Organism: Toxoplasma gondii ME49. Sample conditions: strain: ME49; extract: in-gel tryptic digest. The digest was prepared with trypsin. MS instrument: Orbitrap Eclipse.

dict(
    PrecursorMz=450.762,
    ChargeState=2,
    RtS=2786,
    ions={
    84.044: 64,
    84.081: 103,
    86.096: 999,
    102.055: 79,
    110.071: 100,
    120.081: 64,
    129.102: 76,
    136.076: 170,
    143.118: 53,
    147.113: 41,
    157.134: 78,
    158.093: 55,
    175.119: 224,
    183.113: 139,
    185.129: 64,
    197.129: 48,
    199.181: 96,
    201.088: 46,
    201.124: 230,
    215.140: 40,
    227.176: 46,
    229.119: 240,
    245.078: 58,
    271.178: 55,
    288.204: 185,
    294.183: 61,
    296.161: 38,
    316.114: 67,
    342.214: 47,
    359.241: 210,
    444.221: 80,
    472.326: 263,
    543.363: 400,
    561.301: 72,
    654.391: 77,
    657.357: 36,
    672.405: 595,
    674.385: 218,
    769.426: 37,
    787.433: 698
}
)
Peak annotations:
84.044	imm. E-H2O
86.096	imm. L/I
102.055	imm. E
157.134	int(AL-CO)
158.093	y1-NH3
175.119	y1
185.129	int(AL)
201.088	int(EA)
201.124	a2
229.119	b2
245.078	int(DE)
271.178	y2-NH3
288.204	y2
316.114	int(DEA)
342.214	y3-NH3
359.241	y3
472.326	y4
543.363	y5
654.391	y6-H2O
672.405	y6
769.426	y7-H2O
787.433	y7
Sequence: LDEALALR (confident, 99%)
PTMs: none
Intensity explained: 76%
Cleavages seen: 7 of 7
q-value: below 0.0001
Source protein: DNA topoisomerase I (TGME49_234360, S8F040)
Position in protein: 647-654
Stretches of unproven order: none